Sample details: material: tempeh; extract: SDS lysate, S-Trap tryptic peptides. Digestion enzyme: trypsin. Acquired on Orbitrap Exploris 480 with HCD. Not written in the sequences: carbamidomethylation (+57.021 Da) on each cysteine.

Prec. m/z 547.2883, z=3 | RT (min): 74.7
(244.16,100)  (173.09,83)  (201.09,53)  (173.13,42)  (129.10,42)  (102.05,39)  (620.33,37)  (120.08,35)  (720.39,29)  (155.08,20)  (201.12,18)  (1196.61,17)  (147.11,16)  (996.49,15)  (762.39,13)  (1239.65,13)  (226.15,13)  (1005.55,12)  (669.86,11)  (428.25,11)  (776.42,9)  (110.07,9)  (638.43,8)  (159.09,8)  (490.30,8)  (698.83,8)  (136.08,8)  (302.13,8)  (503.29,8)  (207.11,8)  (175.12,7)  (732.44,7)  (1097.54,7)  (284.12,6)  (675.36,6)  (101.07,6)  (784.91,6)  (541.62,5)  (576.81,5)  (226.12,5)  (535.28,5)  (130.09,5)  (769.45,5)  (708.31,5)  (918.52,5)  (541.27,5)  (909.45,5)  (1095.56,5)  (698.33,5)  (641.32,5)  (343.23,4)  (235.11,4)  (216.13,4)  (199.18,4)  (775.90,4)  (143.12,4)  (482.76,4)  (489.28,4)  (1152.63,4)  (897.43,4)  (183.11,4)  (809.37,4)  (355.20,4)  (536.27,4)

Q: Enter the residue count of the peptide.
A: 14 residues long.

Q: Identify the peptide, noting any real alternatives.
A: AETVSFSWNKFVPK [0.99]

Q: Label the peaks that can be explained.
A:
* 102.05 = imm. E
* 120.08 = imm. F
* 129.10 = y1-H2O+
* 130.09 = y1-NH3+
* 147.11 = y1+
* 159.09 = imm. W
* 173.09 = a2+
* 173.13 = internal TV-CO
* 183.11 = internal TV-H2O
* 201.09 = b2+
* 201.12 = internal TV
* 207.11 = internal SF-CO
* 226.15 = y2-H2O+
* 235.11 = internal SF
* 244.16 = y2+
* 284.12 = b3-H2O+
* 302.13 = b3+
* 343.23 = y3+
* 489.28 = internal NKFV
* 490.30 = y4+
* 576.81 = y9++
* 620.33 = y10++
* 669.86 = y11++
* 720.39 = y12++
* 732.44 = y6+
* 775.90 = y13-H2O++
* 784.91 = y13++
* 918.52 = y7+
* 1005.55 = y8+
* 1152.63 = y9+
* 1239.65 = y10+

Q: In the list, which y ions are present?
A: y1, y2, y3, y4, y6, y7, y8, y9, y10, y11, y12 and y13.

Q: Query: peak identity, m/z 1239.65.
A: The ion observed at m/z 1239.65 is y10+. It represents the last 10 residues (SFSWNKFVPK), charge 1+.

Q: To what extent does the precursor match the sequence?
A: The m/z calculates to 547.2875, so the error is +1.5 ppm.